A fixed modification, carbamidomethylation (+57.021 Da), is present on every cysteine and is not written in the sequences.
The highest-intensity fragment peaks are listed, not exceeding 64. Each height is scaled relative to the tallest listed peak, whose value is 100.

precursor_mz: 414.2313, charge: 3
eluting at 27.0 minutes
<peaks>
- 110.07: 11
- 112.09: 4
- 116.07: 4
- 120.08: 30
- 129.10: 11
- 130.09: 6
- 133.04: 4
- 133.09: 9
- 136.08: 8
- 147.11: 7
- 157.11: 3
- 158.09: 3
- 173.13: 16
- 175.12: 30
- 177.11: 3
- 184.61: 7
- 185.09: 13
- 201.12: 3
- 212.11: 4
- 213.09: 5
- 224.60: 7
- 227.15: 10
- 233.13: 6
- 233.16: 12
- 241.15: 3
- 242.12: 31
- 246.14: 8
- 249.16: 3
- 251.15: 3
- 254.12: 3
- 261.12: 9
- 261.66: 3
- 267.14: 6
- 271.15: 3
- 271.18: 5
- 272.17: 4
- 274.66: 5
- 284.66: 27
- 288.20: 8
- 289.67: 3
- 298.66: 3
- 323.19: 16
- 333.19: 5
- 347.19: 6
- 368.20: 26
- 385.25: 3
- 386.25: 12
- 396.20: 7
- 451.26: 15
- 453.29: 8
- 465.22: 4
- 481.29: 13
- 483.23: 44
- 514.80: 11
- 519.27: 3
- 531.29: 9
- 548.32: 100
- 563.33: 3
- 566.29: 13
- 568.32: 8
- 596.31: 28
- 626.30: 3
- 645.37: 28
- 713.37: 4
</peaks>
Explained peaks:
  175.12 y1 +R
  288.20 y2 +L
  451.26 y3 +Y
  548.32 y4 +P
  274.66 y4++
  645.37 y5 +P
  323.19 y5++
  514.80 y8++ +NRL
  563.33 y9++ +P
  213.09 b2 +DP
  483.23 b4 +NR
  242.12 b4++
  596.31 b5 +L
  298.66 b5++
  347.19 b6++ +P
  157.11 y1-H2O
  158.09 y1-NH3
  271.18 y2-NH3
  531.29 y4-NH3
  465.22 b4-H2O
  185.09 a2
  568.32 a5
  261.12 internal PY
  271.15 internal NR
  368.20 internal PNR
  481.29 internal PNRL
  112.09 imm(R-NH3)
  136.08 imm(Y)
Leading candidate: DPNRLPPYLR
Certainty: confident, 99%
Modified residues: none | Elemental formula: C56H89N17O15 | Share of listed intensity explained: 62% | Bond coverage: 8 of 9 | Protein's organism: Homo sapiens | Precursor neutral mass: 1239.672 Da

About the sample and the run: Material from Homo sapiens was analysed. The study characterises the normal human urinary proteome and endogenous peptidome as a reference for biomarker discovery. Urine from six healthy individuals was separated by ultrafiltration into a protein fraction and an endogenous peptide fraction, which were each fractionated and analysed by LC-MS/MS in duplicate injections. Sample conditions: material: urine; clinical group: healthy; extract: protein fraction (ultrafiltration retentate, digested); fraction: fraction 6; method: LC-MS/MS, Q Exactive. Fragmentation: HCD.